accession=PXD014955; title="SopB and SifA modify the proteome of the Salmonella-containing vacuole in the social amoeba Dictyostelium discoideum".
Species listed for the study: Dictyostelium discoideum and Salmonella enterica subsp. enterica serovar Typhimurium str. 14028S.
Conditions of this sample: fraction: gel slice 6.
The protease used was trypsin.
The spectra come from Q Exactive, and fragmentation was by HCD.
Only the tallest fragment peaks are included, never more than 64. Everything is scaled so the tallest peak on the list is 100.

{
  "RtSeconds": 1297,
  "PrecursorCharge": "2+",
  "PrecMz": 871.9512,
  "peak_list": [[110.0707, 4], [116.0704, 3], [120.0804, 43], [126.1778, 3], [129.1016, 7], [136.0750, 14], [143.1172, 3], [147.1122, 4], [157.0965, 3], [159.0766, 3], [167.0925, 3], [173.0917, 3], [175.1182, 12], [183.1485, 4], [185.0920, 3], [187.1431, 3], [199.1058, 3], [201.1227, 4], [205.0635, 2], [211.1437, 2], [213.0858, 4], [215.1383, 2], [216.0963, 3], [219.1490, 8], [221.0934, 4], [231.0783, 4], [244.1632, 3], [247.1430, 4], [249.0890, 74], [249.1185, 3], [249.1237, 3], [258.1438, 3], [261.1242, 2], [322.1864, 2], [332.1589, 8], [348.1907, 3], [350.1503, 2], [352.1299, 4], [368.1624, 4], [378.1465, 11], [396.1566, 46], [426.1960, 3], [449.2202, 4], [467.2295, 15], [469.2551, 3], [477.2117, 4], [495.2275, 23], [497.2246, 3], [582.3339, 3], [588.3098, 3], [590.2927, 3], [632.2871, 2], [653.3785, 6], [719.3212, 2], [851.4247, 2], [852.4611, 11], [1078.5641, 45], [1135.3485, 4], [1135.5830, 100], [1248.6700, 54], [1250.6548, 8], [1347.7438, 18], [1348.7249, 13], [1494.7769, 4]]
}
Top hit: M[Oxidation]TFVLGPEAQALFFR
Probability: 0.99
Runners-up: none
Modified residues: oxidation on M1; Molecular formula: C82H123N19O21S; Calculated mass: 1741.8862 Da; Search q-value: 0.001
Interpreted peaks:
y1	175.1182
y2	322.1864
y3	469.2551
y4	582.3339
y5	653.3785
y7	852.4611
y9	1078.5641
y10	1135.5830
y11	1248.6700
y12	1347.7438
b2	249.0890
b3	396.1566
b4	495.2275
b2-CH4SO	185.0920
b2-H2O	231.0783
b3-CH4SO	332.1589
b3-H2O	378.1465
b4-H2O	477.2117
b5-H2O	590.2927
a2	221.0934
a3	368.1624
a4	467.2295
int. FV-CO	219.1490
int. FV	247.1430
int. TF	249.1237
int. TFV	348.1907
int. PEAQ	426.1960
immonium F	120.0804